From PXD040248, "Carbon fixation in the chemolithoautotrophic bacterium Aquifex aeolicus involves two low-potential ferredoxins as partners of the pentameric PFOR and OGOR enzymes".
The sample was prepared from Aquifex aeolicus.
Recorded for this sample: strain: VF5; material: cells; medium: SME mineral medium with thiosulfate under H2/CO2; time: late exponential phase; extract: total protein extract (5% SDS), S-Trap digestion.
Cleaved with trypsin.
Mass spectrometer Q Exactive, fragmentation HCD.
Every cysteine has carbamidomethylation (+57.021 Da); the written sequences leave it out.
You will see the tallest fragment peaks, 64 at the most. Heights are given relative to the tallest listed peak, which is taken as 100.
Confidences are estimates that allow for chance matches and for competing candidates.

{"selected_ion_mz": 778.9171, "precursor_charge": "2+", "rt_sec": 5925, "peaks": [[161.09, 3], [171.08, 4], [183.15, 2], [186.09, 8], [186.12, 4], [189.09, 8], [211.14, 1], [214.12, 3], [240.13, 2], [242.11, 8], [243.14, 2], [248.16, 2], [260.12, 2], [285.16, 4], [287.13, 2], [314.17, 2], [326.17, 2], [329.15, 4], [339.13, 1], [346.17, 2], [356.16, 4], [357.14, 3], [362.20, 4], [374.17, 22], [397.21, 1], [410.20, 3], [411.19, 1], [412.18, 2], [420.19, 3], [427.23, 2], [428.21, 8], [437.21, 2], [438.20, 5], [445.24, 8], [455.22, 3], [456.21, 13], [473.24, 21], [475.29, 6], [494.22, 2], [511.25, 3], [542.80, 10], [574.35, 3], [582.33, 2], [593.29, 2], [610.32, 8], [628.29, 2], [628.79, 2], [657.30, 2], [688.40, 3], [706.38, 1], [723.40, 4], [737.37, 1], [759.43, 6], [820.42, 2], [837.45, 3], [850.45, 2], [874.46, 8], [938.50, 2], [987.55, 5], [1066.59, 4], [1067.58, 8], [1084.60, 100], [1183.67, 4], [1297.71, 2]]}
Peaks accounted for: 248.16 (y2 +TK), 362.20 (y3 +N), 475.29 (y4 +L), 574.35 (y5 +V), 688.40 (y6 +N), 759.43 (y7 +A), 874.46 (y8 +D), 987.55 (y9 +L), 1084.60 (y10 +P), 542.80 (y10++), 1183.67 (y11 +V), 1297.71 (y12 +N), 189.09 (b2 +ST), 260.12 (b3 +A), 374.17 (b4 +N), 473.24 (b5 +V), 1066.59 (y10-H2O), 1067.58 (y10-NH3), 171.08 (b2-H2O), 242.11 (b3-H2O), 356.16 (b4-H2O), 357.14 (b4-NH3), 455.22 (b5-H2O), 456.21 (b5-NH3), 161.09 (a2), 346.17 (a4), 445.24 (a5), 183.15 (PL-CO internal), 186.09 (AN internal), 186.12 (NV-CO internal), 211.14 (PL internal), 214.12 (NV internal), 285.16 (ANV internal), 287.13 (TAN internal), 326.17 (PLD internal), 397.21 (PLDA internal), 511.25 (PLDAN internal), 610.32 (PLDANV internal)
Call: STANVPLDANVLNTK
Estimated probability: 0.99
Elemental formula: C66H113N19O24
Monoisotopic mass: 1555.8206 Da
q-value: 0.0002
Protein: 2,5-diamino-6-ribosylamino-4(3H)-pyrimidinone 5'-phosphate reductase (ribD2, O66747)
Cleavage: one end was not made by the enzyme
Order not shown by the fragments: S1-T2, T14-K15